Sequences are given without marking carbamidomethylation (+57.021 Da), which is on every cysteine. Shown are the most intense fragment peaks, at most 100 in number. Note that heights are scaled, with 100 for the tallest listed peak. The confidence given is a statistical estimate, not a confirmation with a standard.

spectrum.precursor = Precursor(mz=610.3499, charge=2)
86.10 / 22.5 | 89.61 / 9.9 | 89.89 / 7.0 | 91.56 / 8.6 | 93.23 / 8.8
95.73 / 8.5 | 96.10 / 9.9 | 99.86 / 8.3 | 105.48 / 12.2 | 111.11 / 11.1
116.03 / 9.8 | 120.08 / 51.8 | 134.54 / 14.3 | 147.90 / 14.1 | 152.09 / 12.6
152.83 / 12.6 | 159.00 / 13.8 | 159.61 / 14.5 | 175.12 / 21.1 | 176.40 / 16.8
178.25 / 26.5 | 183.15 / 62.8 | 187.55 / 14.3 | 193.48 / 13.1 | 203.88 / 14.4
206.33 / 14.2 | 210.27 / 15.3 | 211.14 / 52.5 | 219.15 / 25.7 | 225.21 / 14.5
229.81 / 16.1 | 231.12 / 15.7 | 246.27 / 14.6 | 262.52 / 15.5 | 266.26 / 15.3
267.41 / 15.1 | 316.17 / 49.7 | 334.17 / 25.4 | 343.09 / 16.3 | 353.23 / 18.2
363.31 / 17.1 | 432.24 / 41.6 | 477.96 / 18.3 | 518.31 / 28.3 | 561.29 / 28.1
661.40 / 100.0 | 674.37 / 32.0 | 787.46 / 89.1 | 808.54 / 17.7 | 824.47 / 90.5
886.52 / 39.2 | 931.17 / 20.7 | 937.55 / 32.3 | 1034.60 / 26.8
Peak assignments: 86.10 = L/I immonium | 120.08 = F immonium | 316.17 = b3-H2O | 334.17 = b3 | 432.24 = y4 | 561.29 = y5 | 674.37 = y6 | 787.46 = y7 | 886.52 = y8
Putative IDs: {"VSFVLIEN(+0.98)GIK": "90%"}
PTMs: deamidation on N8
Calculated mass: 1218.6860 Da
Precursor mass error: -0.6 ppm
Share of listed intensity explained: 29%
Cleavages seen: 5 of 10
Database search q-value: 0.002
Observed mass: 1218.685 Da

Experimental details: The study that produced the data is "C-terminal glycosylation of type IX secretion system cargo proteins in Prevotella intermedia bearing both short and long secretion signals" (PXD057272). The origin of the sample is Prevotella intermedia ATCC 25611 = DSM 20706. Conditions of this sample: strain: ATCC 25611; medium: brain-heart infusion and tryptic soy broth with hemin, vitamin K and cysteine; time: 24 h growth. The proteins had been digested by trypsin. Measurements were performed with Orbitrap Fusion Lumos as the instrument.